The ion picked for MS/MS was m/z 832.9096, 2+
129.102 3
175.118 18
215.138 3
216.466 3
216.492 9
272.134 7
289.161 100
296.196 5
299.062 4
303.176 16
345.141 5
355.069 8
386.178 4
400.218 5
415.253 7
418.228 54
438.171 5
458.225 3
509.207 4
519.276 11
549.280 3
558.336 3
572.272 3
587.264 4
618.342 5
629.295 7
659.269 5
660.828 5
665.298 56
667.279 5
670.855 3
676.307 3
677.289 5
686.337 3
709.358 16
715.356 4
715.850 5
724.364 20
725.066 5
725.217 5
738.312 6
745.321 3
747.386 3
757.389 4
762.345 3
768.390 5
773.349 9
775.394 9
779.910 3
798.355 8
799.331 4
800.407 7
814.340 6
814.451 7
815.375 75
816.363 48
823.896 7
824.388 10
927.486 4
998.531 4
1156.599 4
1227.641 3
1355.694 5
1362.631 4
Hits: {"N[Deamidated]GHGAASAAGLKGPGDQR": "98%"}
Error: +1.2 ppm
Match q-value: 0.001
Precursor neutral mass: 1663.805 Da
Stretches of unproven order: G2-H3, G4-A5, S7-A8, G10-L11, P14-D16
Interpreted peaks: y1 at 175.118 | y2 at 303.176 | b5 at 438.171 | b6 at 509.207 | y5 at 572.272 | y6 at 629.295 | b8 at 667.279 | b9 at 738.312 | y7 at 757.389 | y17²⁺ at 775.394 | prec-H2O²⁺ at 823.896 | prec-NH3²⁺ at 824.388 | y9 at 927.486 | y10 at 998.531 | y12 at 1156.599 | y13 at 1227.641 | y15 at 1355.694 | b16 at 1362.631

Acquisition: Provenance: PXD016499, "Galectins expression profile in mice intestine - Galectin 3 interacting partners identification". The sample analysed here came from Mus musculus. Sample conditions: strain: C57BL/6; material: jejunum enterocytes. Digestion protease: trypsin. Fragmentation | HCD.